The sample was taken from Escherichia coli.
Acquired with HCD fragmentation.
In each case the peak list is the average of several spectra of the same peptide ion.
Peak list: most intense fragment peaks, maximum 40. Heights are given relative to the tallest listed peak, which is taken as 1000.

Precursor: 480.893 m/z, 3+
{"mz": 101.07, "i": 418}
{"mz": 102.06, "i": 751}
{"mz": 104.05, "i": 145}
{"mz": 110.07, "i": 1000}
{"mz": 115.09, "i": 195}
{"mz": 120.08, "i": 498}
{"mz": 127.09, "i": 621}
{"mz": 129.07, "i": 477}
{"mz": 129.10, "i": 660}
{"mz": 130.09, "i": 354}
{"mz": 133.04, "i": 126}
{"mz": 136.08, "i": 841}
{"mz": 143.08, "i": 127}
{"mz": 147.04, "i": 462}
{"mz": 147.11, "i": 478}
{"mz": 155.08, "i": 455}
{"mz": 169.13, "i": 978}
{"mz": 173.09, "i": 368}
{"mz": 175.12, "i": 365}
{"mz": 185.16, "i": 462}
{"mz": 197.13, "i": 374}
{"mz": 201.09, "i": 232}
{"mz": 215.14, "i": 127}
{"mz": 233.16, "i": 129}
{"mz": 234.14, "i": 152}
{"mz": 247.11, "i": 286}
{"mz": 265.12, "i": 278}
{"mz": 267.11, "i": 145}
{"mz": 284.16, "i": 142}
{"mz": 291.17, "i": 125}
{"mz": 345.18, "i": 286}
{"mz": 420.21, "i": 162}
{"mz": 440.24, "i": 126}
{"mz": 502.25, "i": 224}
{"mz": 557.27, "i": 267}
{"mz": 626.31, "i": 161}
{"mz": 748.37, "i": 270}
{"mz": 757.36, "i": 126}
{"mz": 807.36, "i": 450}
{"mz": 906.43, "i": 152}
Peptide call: EYL(+31.99)PVSYHEGSK
Estimated confidence: 99%
Theoretical neutral mass: 1439.6569 Da
Explained intensity: 43%
Cleavages seen: 8 of 11
Stretches of unproven order: E1-L3, S6-Y7
Fragment ions:
110.07: imm(H)
136.08: imm(Y)
102.06: a1
129.10: y1-H2O
147.11: y1
807.36: y7
130.09: y1-NH3
265.12: a2
557.27: y5
502.25: y9++
420.21: y4
234.14: y2
906.43: y8
284.16: int PVS
291.17: y3